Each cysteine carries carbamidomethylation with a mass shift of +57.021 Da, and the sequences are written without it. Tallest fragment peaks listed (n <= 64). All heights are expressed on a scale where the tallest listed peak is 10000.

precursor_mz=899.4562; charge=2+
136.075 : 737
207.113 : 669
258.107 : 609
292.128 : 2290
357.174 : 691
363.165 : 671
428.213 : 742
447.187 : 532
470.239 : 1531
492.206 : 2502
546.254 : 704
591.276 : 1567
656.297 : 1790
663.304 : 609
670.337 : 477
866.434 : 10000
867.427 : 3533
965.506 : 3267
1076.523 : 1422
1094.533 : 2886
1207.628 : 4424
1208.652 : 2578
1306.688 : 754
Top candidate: AYGAEVIEVPIGEHEGK
Confidence: 99%
Could also be: n/a
Mods: none
Elemental formula: C80H124N20O27
Error: +1.9 ppm
Intensity explained: 81%
Cleavages seen: 9 of 16
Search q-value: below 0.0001
From protein: threonine ammonia-lyase (RAM_44045, A0A9R0UDT4)
Location: 111-127
Neutral mass: 1796.898 Da
Order not shown by the fragments: A1-G3, P10-I11, G12-E13, H14-K17
Annotation: {"136.075": "immonium Y", "207.113": "a2", "258.107": "internal-GAE", "292.128": "b3", "357.174": "internal-GAEV", "363.165": "b4", "470.239": "y4", "492.206": "b5", "591.276": "b6", "656.297": "y6", "663.304": "internal-PIGEHE", "866.434": "y8", "965.506": "y9", "1076.523": "y10-H2O", "1094.533": "y10", "1207.628": "y11", "1306.688": "y12"}

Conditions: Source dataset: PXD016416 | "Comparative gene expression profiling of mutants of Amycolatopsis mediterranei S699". Origin (species): Amycolatopsis mediterranei S699. Sample conditions: material: cells. Digest: trypsin. Measurements were performed with Q Exactive as the instrument.